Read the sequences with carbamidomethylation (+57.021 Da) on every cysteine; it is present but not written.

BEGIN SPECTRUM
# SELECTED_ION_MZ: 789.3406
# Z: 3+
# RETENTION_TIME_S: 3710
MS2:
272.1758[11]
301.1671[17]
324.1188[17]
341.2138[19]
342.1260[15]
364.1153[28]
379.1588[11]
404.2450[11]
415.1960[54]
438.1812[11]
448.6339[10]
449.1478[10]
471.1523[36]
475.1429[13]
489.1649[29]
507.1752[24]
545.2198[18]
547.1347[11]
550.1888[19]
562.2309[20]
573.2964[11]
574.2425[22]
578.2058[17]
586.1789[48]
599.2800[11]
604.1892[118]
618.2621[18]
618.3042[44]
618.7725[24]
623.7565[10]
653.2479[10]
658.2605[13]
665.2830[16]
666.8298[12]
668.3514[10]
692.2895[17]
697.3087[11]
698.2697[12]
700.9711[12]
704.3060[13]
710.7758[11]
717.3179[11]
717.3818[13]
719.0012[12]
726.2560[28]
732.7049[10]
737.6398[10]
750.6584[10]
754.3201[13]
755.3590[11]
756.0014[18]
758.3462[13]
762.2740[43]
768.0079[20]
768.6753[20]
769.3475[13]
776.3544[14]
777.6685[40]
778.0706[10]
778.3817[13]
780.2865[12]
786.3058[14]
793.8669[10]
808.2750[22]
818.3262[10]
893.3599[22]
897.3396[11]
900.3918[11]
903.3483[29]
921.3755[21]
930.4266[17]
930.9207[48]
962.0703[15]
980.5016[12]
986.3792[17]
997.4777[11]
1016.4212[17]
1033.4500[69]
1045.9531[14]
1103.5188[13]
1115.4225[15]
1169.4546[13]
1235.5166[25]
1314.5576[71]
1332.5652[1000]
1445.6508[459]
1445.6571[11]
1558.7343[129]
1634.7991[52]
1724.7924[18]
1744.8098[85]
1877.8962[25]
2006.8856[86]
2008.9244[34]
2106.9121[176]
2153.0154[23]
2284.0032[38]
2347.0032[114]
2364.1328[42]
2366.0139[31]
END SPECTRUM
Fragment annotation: y6 618.3042, y7 755.3590, y9 1033.4500, y11 1235.5166, y11^2 618.2621, y12 1332.5652, y13 1445.6571, y14 1558.7343, y15 1744.8098, y16^2 930.4266, y17 2006.8856, b4 507.1752, b6 808.2750, b7 921.3755, y12-H2O 1314.5576, y18-NH3^2 1045.9531, b3-H2O 342.1260, b4-H2O 489.1649, b5-H2O 604.1892, b7-H2O 903.3483, b8-H2O 1016.4212, a6 780.2865, precursor-CH4SO^3 768.0079, precursor 2366.0139, internal TM[Oxidation]D 364.1153, internal DWI 415.1960, internal M[Oxidation]DW 449.1478, internal M[Oxidation]DWI 562.2309, internal PSDYD 578.2058
Candidate sequences:
* EETM[Oxidation]DWILPSDYDHAEAEAK - confident, 99%
Precursor error: -2.4 ppm
Intensity explained: 51%
Bonds covered: 10 of 19
Observed mass: 2365.000 Da
Residues whose order the peaks leave open: E1-T3, S10-D11, Y12-D13, A15-K20

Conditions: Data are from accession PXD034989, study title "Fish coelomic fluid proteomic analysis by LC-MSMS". Cleavage enzyme: trypsin. The mass spectrometer was timsTOF Pro.